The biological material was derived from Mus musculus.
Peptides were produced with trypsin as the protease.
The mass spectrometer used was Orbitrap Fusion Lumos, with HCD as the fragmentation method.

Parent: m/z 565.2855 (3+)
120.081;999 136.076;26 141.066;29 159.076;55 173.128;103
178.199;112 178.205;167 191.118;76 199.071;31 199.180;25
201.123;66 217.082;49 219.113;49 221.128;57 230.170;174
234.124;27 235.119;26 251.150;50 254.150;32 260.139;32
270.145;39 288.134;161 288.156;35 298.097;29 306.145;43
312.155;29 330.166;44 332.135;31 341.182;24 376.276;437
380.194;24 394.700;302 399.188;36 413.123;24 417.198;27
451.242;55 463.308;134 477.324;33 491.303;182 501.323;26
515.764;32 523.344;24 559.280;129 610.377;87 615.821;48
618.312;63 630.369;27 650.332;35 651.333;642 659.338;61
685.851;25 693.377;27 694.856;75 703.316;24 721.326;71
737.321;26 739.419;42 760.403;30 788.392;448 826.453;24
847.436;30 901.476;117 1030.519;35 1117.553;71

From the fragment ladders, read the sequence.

Precursor: m/z 565.2855; charge: 3+; neutral mass: 1692.835 Da.

y ladder from the C-terminus, baseline water + proton = 19.018:
y1 376.276: +357.258 = K(+229.16)
y2 491.303: +115.027 = D
y3 651.333: +160.030 = C(+57.02)
y4 788.392: +137.059 = H
y5 901.476: +113.084 = L/I
y6 1030.519: +129.043 = E
y7 1117.553: +87.034 = S
MH+ exceeds the last y ion by 576.29, corresponding to a stretch of undetermined residues

b-ion ladder, read starting at the N-terminus, from a single proton (1.007):
b2 159.076: +158.069 = a gap that may be A + S, or G + T (this step gives no order)
b3 306.145: +147.069 = F

b 306.145 plus y 1117.553 differs from the neutral mass plus two protons by 271.15 = a stretch of undetermined residues

These singly charged ions give only part of the sequence: (158.069 Da)F(271.15 Da)SELHC(cam)DK(tmt). I and L are not distinguished.

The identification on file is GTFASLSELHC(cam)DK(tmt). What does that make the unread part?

Gap 158.069 -> GT (158.069)
Gap 271.15 -> ASL (271.153)
Peptide mass: 1692.834 Da (calculated).

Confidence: secure
Fragment annotation: 120.08 -> Imm-F, 141.07 -> b2-H2O, 159.08 -> b2, 173.13 -> internal SL-CO, 191.12 -> internal FA-CO, 199.07 -> internal SE-H2O, 201.12 -> internal SL, 217.08 -> internal SE, 219.11 -> internal FA, 230.17 -> whole tag, 251.15 -> internal LH, 270.15 -> internal SLS-H2O, 288.13 -> b3-H2O, 288.16 -> internal SLS, 298.10 -> internal HC(cam), 306.15 -> b3, 312.16 -> internal LSE-H2O, 330.17 -> internal LSE, 376.28 -> y1, 380.19 -> internal ELH, 394.70 -> y4++, 413.12 -> internal HC(cam)D, 417.20 -> internal SLSE, 451.24 -> y5++, 491.30 -> y2, 515.76 -> y6++, 559.28 -> y7++, 615.82 -> y8++, 650.33 -> y9-H2O++, 651.33 -> y3, 659.34 -> y9++, 685.85 -> y10-H2O++, 694.86 -> y10++, 788.39 -> y4, 901.48 -> y5, 1030.52 -> y6, 1117.55 -> y7